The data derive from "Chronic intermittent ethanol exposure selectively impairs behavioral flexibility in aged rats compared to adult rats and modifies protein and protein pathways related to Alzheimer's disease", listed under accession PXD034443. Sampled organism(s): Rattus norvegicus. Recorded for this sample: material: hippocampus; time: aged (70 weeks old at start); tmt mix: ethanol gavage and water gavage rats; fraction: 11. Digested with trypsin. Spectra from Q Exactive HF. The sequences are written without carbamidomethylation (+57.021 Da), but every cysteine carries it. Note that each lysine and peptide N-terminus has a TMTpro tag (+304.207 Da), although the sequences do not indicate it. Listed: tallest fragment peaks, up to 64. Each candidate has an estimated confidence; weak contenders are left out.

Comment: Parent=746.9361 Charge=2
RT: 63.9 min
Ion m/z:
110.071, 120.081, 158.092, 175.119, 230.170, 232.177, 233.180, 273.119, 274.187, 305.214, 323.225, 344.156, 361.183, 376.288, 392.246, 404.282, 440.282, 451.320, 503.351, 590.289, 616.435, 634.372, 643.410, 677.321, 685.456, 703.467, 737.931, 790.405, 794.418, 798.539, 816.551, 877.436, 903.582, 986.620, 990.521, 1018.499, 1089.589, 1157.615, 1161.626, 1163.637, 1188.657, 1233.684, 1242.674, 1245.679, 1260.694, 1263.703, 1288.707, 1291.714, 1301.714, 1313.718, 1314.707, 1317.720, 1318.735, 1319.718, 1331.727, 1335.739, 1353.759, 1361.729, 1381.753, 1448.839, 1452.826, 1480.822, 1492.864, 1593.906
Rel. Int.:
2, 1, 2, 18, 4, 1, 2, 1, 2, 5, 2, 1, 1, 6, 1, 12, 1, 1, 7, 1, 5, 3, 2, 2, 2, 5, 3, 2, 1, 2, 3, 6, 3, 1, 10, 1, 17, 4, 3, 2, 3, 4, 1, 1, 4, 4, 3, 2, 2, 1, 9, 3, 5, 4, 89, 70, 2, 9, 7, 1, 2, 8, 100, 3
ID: VVLSLSTQADR
Confidence: high
Molecular formula: C58[13C]7H114N16[15N]2O21 | Theoretical neutral mass: 1491.8581 Da | Explained intensity: 45% | Bond coverage: 8 of 10 | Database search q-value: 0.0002
Fragment annotation: y1-NH3 158.092, y1 175.119, y2-NH3 273.119, tag ion 305.214, y3-NH3 344.156, y3 361.183, a1 376.288, b1 404.282, b2 503.351, y5 590.289, b3 616.435, y6 677.321, b4-H2O 685.456, b4 703.467, parent-H2O++ 737.931, y7 790.405, b5-H2O 798.539, b5 816.551, y8 877.436, b6 903.582, b7-H2O 986.620, y9 990.521, y10 1089.589, parent 1492.864